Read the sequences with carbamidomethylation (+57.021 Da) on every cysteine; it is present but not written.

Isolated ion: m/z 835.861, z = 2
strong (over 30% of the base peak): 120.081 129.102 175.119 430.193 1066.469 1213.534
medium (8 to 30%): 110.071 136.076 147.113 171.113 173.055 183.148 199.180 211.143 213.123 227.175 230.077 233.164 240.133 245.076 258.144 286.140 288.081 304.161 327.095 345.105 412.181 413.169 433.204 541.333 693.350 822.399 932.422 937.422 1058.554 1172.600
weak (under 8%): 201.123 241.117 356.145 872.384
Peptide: GDDGIFEDEFIEER, 99%
Mods: none; Chemical formula: C72H103N17O29; Bonds covered: 11 of 13; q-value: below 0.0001; Measured neutral mass: 1669.707 Da; Residues whose order the peaks leave open: G1-D2, F10-I11
Explained peaks: 175.119 y1, 304.161 y2, 433.204 y3, 693.350 y5, 822.399 y6, 937.422 y7, 1066.469 y8, 1213.534 y9, 173.055 b2, 288.081 b3, 345.105 b4, 327.095 b4-H2O, 171.113 int. GI, 245.076 int. ED, 286.140 int. DGI, 120.081 F immonium

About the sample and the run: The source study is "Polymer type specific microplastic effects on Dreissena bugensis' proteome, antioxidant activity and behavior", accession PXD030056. Organism: Dreissena rostriformis bugensis. Sample conditions: material: digestive gland. The digesting enzyme was trypsin. Acquisition was done on Q Exactive HF-X.